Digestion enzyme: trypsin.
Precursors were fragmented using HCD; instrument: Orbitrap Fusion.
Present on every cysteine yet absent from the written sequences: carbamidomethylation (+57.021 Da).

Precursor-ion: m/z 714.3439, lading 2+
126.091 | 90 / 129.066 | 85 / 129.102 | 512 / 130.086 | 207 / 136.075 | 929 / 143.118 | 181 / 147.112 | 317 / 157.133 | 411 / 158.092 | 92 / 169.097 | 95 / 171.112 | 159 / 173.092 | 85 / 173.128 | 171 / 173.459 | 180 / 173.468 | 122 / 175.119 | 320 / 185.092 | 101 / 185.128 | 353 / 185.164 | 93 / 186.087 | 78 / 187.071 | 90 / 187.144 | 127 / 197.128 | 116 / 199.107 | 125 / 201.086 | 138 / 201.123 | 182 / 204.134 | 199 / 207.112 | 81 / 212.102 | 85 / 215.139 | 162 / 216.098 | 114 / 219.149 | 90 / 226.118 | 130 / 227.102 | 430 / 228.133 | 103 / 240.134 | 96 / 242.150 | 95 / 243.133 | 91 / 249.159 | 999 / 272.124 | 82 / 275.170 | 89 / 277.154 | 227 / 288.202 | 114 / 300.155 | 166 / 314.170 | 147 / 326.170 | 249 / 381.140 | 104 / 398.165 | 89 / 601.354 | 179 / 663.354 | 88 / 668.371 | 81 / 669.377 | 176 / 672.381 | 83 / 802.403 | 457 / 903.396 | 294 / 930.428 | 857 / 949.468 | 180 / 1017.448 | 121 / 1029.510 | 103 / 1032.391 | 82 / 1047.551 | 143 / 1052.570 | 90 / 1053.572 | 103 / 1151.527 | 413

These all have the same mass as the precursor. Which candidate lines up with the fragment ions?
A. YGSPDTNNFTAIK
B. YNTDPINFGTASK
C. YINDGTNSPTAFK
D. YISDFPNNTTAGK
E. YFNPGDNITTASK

D = YISDFPNNTTAGK. Matched b and y ions stand at 1 for A, 1 for B, 3 for C, 7 for D and 1 for E.

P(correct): 99%
Fragment ions: 147.112 [y1], 204.134 [y2], 275.170 [y3], 802.403 [y8], 949.468 [y9], 1151.527 [y11], 277.154 [b2], 129.102 [y1-H2O], 130.086 [y1-NH3], 249.159 [a2], 136.075 [Imm-Y]